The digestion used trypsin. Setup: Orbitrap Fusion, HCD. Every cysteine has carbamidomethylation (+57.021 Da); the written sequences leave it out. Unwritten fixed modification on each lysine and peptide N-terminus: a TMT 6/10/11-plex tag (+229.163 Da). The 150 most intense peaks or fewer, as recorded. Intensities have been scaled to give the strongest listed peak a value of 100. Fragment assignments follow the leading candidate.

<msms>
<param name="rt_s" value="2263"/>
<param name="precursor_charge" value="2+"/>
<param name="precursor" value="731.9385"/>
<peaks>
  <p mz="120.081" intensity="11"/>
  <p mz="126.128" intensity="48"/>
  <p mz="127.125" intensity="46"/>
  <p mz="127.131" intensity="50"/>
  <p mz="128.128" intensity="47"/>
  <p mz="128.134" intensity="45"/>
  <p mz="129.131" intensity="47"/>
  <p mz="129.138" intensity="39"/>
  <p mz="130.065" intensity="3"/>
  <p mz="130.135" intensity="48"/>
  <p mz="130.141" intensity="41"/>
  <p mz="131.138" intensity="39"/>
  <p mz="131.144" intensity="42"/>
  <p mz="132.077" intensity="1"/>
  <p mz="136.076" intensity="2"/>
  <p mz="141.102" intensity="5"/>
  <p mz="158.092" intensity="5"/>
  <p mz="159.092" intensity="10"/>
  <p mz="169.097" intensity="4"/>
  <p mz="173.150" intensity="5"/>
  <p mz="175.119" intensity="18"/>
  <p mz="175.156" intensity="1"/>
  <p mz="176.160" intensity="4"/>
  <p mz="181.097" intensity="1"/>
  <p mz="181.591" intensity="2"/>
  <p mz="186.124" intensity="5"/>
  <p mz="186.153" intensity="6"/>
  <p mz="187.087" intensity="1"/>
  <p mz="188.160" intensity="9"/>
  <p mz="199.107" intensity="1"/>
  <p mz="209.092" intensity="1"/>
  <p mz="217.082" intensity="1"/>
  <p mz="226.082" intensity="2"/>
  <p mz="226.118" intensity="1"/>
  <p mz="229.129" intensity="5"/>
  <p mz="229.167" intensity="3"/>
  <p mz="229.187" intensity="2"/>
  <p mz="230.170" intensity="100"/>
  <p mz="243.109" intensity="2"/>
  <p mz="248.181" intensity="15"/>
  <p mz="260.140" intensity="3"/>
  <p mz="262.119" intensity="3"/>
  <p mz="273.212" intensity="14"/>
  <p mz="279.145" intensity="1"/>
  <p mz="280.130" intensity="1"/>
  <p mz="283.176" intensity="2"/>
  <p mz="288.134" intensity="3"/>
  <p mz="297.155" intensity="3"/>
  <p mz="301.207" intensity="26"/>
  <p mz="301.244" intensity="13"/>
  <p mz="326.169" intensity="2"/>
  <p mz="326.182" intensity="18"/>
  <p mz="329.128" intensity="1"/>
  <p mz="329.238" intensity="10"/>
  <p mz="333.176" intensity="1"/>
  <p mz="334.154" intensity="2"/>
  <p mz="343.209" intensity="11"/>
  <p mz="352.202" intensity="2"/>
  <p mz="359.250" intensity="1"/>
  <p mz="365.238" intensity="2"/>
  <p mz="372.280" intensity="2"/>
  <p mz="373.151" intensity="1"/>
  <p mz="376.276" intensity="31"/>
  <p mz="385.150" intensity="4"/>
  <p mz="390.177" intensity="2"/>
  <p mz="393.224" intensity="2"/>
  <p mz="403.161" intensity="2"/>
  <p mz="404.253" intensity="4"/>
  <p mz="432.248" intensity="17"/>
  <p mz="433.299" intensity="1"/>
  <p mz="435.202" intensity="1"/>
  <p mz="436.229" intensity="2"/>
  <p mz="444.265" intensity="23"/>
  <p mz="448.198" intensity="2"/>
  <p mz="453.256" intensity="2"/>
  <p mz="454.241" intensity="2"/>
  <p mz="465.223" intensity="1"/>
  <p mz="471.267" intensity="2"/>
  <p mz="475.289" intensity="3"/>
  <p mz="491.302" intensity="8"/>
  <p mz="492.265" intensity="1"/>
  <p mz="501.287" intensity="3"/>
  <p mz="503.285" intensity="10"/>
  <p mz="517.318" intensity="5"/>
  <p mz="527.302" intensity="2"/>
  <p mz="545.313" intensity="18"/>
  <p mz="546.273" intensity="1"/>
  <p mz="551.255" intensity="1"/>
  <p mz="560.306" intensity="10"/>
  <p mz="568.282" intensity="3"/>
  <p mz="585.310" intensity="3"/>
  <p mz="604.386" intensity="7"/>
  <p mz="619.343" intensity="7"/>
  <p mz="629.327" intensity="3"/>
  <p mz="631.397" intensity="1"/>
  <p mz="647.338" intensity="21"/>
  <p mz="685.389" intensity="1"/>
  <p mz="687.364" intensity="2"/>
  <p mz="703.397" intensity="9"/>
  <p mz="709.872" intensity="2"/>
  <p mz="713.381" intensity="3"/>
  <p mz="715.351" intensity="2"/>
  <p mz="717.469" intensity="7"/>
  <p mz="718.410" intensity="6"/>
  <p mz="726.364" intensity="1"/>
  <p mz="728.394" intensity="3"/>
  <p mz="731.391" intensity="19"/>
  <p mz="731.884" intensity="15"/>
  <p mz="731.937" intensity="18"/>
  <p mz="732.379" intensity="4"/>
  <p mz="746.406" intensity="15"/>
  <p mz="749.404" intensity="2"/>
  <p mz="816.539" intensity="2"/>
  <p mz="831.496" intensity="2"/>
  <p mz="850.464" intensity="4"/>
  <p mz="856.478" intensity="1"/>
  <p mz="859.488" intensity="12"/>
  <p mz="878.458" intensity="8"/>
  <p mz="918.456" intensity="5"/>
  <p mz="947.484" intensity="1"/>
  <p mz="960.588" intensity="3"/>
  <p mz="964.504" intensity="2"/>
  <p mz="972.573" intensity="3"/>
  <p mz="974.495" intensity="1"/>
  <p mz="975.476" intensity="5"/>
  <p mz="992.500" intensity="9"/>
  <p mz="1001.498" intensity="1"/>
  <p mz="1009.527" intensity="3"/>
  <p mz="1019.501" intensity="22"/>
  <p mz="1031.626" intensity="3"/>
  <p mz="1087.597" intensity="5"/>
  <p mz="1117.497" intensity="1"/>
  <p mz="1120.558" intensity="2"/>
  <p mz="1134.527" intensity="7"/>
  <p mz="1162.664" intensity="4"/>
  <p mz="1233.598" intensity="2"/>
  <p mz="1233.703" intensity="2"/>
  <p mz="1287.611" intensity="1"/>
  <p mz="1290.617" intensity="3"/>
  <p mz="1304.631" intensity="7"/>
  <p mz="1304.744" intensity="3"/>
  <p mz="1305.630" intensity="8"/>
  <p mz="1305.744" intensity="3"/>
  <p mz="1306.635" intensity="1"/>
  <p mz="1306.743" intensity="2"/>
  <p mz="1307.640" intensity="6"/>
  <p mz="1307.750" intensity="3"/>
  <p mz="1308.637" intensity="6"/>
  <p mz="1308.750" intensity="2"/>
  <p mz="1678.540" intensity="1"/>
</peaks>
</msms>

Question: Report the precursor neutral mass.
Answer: The m/z less the proton mass (1.00728), all multiplied by 2, is 1461.862 Da.

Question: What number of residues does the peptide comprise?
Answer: It contains 10 residues.

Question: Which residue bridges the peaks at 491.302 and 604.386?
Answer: The observed gap, 113.084, agrees with the residue mass of leucine or isoleucine (L/I), 113.084.

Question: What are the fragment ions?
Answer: 126.13 (reporter ion), 127.13 (reporter ion), 127.13 (reporter ion), 128.13 (reporter ion), 128.13 (reporter ion), 129.13 (reporter ion), 129.14 (reporter ion), 130.14 (reporter ion), 130.14 (reporter ion), 131.14 (reporter ion), 131.14 (reporter ion), 230.17 (cleaved tag), 273.21 (a1+), 301.21 (b1+), 359.25 (y1-NH3+), 376.28 (y1+), 404.25 (a2+), 432.25 (b2+), 475.29 (a3+), 491.30 (y2+), 503.29 (b3+), 560.31 (b4+), 604.39 (y3+), 619.34 (a5+), 629.33 (b5-H2O+), 647.34 (b5+), 717.47 (y4+), 718.41 (a6+), 728.39 (b6-H2O+), 731.94 (prec++), 746.41 (b6+), 816.54 (y5+), 831.50 (a7+), 859.49 (b7+), 960.59 (y7+), 972.57 (b8+), 1031.63 (y8+), 1087.60 (b9+), 1162.66 (y9+)

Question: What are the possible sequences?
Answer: AMAGSVLLDK [confident, 99%]